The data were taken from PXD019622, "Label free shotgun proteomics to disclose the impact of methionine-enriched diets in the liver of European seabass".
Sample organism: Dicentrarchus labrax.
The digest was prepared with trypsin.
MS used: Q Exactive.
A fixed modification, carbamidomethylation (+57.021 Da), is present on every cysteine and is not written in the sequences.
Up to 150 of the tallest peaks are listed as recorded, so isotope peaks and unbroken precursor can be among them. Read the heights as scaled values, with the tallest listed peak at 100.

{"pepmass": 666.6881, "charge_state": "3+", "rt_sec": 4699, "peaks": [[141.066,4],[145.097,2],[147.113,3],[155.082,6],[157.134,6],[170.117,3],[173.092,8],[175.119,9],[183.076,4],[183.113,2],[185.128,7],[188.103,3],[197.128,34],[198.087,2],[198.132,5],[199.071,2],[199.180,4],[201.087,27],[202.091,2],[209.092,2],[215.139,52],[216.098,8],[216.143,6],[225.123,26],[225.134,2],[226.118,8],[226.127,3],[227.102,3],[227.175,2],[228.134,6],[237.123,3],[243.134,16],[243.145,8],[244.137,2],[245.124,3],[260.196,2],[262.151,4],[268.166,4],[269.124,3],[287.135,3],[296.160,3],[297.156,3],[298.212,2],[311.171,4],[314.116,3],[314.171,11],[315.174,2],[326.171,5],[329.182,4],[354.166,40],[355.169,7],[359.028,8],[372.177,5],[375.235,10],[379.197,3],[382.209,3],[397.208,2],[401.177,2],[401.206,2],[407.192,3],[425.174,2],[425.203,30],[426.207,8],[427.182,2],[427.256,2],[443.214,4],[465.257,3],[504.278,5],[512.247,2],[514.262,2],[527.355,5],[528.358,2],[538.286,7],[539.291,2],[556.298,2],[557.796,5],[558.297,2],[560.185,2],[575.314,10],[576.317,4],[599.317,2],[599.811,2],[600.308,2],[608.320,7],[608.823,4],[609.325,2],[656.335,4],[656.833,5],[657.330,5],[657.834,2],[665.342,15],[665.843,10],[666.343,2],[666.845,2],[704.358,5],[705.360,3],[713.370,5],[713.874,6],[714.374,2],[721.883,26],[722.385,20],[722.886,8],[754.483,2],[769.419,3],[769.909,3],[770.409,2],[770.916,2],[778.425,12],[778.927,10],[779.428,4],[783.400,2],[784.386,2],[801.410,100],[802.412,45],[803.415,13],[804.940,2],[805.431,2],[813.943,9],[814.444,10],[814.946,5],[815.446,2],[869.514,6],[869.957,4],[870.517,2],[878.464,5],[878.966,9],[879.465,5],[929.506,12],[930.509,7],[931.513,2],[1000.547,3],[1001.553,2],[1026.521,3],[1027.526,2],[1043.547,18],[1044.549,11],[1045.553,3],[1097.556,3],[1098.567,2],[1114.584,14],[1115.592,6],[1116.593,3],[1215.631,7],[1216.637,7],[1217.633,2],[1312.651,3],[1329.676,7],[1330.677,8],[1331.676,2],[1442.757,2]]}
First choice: ELEALLNTANKPEAEISR 0.99
Mods: none
Theoretical neutral mass: 1997.0429 Da
Mass error: -0.2 ppm
Cleavages seen: 16 of 17
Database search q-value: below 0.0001
From protein: UTP--glucose-1-phosphate uridylyltransferase (LOC127355046, A0A8C4E224)
Residues: 36-53
Organism: Dicentrarchus labrax
Fragment ions: y1 175.119, y2 262.151, y3 375.235, y4 504.278, y5 575.314, y6 704.358, y7 801.410, y7(2+) 401.206, y8 929.506, y8(2+) 465.257, y9 1043.547, y10 1114.584, y10(2+) 557.796, y11 1215.631, y11(2+) 608.320, y12 1329.676, y13 1442.757, y13(2+) 721.883, y14(2+) 778.425, y15(2+) 813.943, y16(2+) 878.464, b2 243.134, b3 372.177, b4 443.214, b5 556.298, y2-NH3 245.124, y7-H2O 783.400, y7-NH3 784.386, y9-NH3 1026.521, y10-NH3 1097.556, y11-NH3(2+) 599.811, y12-NH3 1312.651, y12-H2O(2+) 656.335, y12-NH3(2+) 656.833, y13-NH3(2+) 713.370, y14-H2O(2+) 769.419, y14-NH3(2+) 769.909, y15-H2O(2+) 804.940, y15-NH3(2+) 805.431, y16-NH3(2+) 869.957, b2-H2O 225.123, b3-H2O 354.166, b4-H2O 425.203, b5-H2O 538.286, a2 215.139, TA-CO internal 145.097, TA-H2O internal 155.082, AL-CO internal 157.134, TA internal 173.092, EA-H2O internal 183.076, AL internal 185.128, NT-CO internal 188.103, NT-H2O internal 198.087, LL-CO internal 199.180, EA internal 201.087, PE-H2O internal 209.092, NT internal 216.098, PE internal 227.102, LL internal 227.175, LN internal 228.134, NK internal 243.145, NTA-H2O internal 269.124, NTA internal 287.135, LEA-H2O internal 296.160, ALL internal 298.212, LNT-H2O internal 311.171, LEA internal 314.171, LNT internal 329.182, NTAN internal 401.177, PEAE internal 427.182, LEAL internal 427.256, EA internal M+1 202.091, a2 M+1 216.143, b2-H2O M+1 226.127, b2 M+1 244.137, LEA internal M+1 315.174, b3-H2O M+1 355.169, b4-H2O M+1 426.207, b5-H2O M+1 539.291, y10(2+) M+1 558.297, y5 M+1 576.317, y11-NH3(2+) M+1 600.308, y11(2+) M+1 608.823, y11(2+) M+2 609.325, y12-NH3(2+) M+1 657.330, y12-NH3(2+) M+2 657.834, y6 M+1 705.360, y13-NH3(2+) M+1 713.874, y13-NH3(2+) M+2 714.374, y13(2+) M+1 722.385, y13(2+) M+2 722.886, y14-NH3(2+) M+1 770.409, y14-NH3(2+) M+2 770.916, y14(2+) M+1 778.927, y14(2+) M+2 779.428, y7 M+1 802.412, y7 M+2 803.415, y15(2+) M+1 814.444, y15(2+) M+2 814.946, y15(2+) M+3 815.446, y16(2+) M+1 878.966, y16(2+) M+2 879.465, y8 M+1 930.509, y8 M+2 931.513, y9-NH3 M+1 1027.526, y9 M+1 1044.549, y9 M+2 1045.553, y10-NH3 M+1 1098.567, y10 M+1 1115.592, y10 M+2 1116.593, y11 M+1 1216.637, y11 M+2 1217.633, y12 M+1 1330.677, y12 M+2 1331.676